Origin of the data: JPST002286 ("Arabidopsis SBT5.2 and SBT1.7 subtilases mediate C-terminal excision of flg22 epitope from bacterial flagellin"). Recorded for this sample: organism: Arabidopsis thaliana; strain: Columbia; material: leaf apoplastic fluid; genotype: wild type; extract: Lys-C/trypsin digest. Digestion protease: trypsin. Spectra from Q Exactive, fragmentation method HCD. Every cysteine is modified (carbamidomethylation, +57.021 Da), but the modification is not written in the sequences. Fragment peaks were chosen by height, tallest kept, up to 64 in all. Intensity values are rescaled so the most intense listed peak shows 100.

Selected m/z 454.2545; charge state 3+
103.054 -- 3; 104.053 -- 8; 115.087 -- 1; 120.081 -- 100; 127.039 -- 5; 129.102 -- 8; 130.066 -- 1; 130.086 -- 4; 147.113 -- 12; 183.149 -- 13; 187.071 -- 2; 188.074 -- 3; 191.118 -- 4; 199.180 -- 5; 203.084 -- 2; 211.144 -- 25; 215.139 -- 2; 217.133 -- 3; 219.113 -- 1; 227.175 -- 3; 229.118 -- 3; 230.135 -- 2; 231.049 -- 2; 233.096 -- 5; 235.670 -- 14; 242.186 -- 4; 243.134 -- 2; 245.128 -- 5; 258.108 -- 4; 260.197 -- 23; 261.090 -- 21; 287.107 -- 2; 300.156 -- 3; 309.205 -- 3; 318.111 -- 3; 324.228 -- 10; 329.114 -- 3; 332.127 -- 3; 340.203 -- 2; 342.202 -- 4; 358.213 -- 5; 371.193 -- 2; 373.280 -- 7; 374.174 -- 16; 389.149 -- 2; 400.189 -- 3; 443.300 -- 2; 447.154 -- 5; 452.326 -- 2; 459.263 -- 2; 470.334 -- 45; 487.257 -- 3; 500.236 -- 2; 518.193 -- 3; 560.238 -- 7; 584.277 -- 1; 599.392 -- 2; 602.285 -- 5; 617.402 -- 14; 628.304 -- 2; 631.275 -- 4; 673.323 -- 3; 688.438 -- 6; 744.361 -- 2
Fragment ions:
y1 +K: 147.113
y2 +L: 260.197
y3 +L: 373.280
y4 +P: 470.334
y4^2+: 235.670
y5 +F: 617.402
y5^2+: 309.205
y6 +A: 688.438
b2 +ME: 261.090
b3 +L: 374.174
b4 +I: 487.257
b5 +D: 602.285
b6 +A: 673.323
b7 +A: 744.361
y1-H2O: 129.102
y1-NH3: 130.086
y2-H2O: 242.186
y4-H2O: 452.326
b5-H2O: 584.277
a2: 233.096
a4: 459.263
int. PL-CO: 183.149
int. DA: 187.071
int. AF-CO: 191.118
int. LI-CO: 199.180
int. PL: 211.144
int. EL-CO: 215.139
int. FP-CO: 217.133
int. AF: 219.113
int. LI: 227.175
int. ID: 229.118
int. EL: 243.134
int. FP: 245.128
int. DAA: 258.108
int. IDA: 300.156
int. PLL: 324.228
int. LID: 342.202
int. FPL: 358.213
int. IDAA: 371.193
Imm-M: 104.053
Imm-F: 120.081
Proposed peptides:
  MELIDAAFPLLK | near certain
Modified residues: none
Error: -4.1 ppm
Matched intensity: 87%
Bond coverage: 10 of 11
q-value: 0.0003